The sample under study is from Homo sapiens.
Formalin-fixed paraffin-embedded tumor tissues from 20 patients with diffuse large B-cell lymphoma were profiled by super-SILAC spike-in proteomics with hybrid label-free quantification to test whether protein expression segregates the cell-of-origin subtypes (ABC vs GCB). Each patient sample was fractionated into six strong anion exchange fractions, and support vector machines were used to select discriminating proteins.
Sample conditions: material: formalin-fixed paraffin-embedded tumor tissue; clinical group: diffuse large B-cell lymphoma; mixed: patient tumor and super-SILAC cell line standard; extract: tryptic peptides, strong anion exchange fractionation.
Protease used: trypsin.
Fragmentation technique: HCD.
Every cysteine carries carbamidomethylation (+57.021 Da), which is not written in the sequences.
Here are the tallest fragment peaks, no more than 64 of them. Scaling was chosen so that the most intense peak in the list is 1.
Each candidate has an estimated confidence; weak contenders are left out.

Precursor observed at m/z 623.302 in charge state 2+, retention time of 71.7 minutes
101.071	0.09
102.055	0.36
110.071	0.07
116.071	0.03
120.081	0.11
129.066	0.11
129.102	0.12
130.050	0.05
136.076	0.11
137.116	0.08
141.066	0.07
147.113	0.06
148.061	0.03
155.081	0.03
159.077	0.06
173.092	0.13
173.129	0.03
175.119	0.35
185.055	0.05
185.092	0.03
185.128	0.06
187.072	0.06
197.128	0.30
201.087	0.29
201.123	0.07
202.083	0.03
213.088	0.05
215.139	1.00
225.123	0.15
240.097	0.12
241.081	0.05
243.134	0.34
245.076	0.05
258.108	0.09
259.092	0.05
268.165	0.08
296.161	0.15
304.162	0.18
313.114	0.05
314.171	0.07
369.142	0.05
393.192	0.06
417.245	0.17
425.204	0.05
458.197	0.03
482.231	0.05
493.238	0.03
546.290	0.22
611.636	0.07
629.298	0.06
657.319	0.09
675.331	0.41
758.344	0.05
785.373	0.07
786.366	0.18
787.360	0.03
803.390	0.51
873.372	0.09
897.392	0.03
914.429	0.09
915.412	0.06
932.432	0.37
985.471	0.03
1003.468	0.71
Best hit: Q[Deamidated]LAEQEELER
Confidence: 99%
Molecular formula: C51H84N14O22
Monoisotopic mass: 1244.5885 Da
Share of listed intensity explained: 75%
Bond coverage: 8 of 9
Protein: Switch-associated protein 70 (SWAP70, Q9UH65)
Position in protein: 330-339
Species: Homo sapiens
Observed mass: 1244.589 Da
Stretches of unproven order: Q1-L2
Assigned peaks:
101.071	0.09 (imm Q)
102.055	0.36 (a1)
110.071	0.07 (none)
116.071	0.03 (none)
120.081	0.11 (none)
129.066	0.11 (none)
129.102	0.12 (none)
130.050	0.05 (none)
136.076	0.11 (none)
137.116	0.08 (none)
141.066	0.07 (none)
147.113	0.06 (none)
148.061	0.03 (none)
155.081	0.03 (none)
159.077	0.06 (none)
173.092	0.13 (AE-CO internal)
173.129	0.03 (none)
175.119	0.35 (y1)
185.055	0.05 (none)
185.092	0.03 (none)
185.128	0.06 (LA internal)
187.072	0.06 (none)
197.128	0.30 (none)
201.087	0.29 (AE internal)
201.123	0.07 (none)
202.083	0.03 (none)
213.088	0.05 (none)
215.139	1.00 (a2)
225.123	0.15 (b2-H2O)
240.097	0.12 (EQ-H2O internal)
241.081	0.05 (EE-H2O internal)
243.134	0.34 (b2)
245.076	0.05 (none)
258.108	0.09 (EQ internal)
259.092	0.05 (EE internal)
268.165	0.08 (none)
296.161	0.15 (b3-H2O)
304.162	0.18 (y2)
313.114	0.05 (none)
314.171	0.07 (b3)
369.142	0.05 (none)
393.192	0.06 (y6-H2O++)
417.245	0.17 (y3)
425.204	0.05 (b4-H2O)
458.197	0.03 (none)
482.231	0.05 (none)
493.238	0.03 (y8-H2O++)
546.290	0.22 (y4)
611.636	0.07 (none)
629.298	0.06 (none)
657.319	0.09 (y5-H2O)
675.331	0.41 (y5)
758.344	0.05 (none)
785.373	0.07 (y6-H2O)
786.366	0.18 (y6-NH3)
787.360	0.03 (none)
803.390	0.51 (y6)
873.372	0.09 (none)
897.392	0.03 (none)
914.429	0.09 (y7-H2O)
915.412	0.06 (y7-NH3)
932.432	0.37 (y7)
985.471	0.03 (none)
1003.468	0.71 (y8)